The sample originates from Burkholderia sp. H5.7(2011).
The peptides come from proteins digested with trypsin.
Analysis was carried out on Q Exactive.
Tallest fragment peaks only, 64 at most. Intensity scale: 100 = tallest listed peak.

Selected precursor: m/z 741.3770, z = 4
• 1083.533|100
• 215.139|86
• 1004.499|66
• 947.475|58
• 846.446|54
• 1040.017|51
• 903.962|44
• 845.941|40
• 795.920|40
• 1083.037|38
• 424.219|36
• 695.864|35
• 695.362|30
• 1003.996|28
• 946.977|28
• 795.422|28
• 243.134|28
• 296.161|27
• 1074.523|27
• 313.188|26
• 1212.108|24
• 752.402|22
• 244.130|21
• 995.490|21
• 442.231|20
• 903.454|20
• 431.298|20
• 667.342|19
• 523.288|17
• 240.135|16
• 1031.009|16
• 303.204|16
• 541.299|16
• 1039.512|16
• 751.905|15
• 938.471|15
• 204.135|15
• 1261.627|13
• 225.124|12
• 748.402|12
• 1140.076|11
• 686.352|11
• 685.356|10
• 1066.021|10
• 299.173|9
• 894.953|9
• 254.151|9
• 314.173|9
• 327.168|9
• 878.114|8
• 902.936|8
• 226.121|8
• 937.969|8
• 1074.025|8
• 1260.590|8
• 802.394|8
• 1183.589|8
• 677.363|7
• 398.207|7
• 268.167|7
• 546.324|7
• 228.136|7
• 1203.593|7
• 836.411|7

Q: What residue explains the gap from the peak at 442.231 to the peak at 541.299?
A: For a gap of 99.068, the match is valine (V), with residue mass 99.068.

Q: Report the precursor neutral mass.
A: The expression (m/z − 1.00728) × 4 evaluates to 2961.479 Da.

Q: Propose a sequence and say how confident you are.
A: EIAQVGSISANSDTSIGDRIAEAMDKVGK, 99%

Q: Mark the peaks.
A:
204.135 → y(2)
215.139 → a(2)
225.124 → b(2)-H2O
228.136 → internal QV
243.134 → b(2)
244.130 → internal DK
296.161 → b(3)-H2O
299.173 → internal AQV
303.204 → y(3)
313.188 → internal IAQ
314.173 → b(3)
424.219 → b(4)-H2O
431.298 → y(4)
442.231 → b(4)
523.288 → b(5)-H2O
541.299 → b(5)
546.324 → y(5)
667.342 → b(7)-H2O
677.363 → y(6)
685.356 → b(7)
686.352 → y(13)-H2O²⁺
695.362 → y(13)²⁺
695.864 → y(13)²⁺ M+1
748.402 → y(7)
751.905 → y(14)²⁺
752.402 → y(14)²⁺ M+1
795.422 → y(15)²⁺
795.920 → y(15)²⁺ M+1
845.941 → y(16)²⁺
846.446 → y(16)²⁺ M+1
894.953 → y(17)-NH3²⁺
903.454 → y(17)²⁺
937.969 → y(18)-H2O²⁺
938.471 → y(18)-NH3²⁺
946.977 → y(18)²⁺
947.475 → y(18)²⁺ M+1
995.490 → y(19)-NH3²⁺
1003.996 → y(19)²⁺
1004.499 → y(19)²⁺ M+1
1031.009 → y(20)-NH3²⁺
1039.512 → y(20)²⁺
1074.025 → y(21)-H2O²⁺
1074.523 → y(21)-NH3²⁺
1083.037 → y(21)²⁺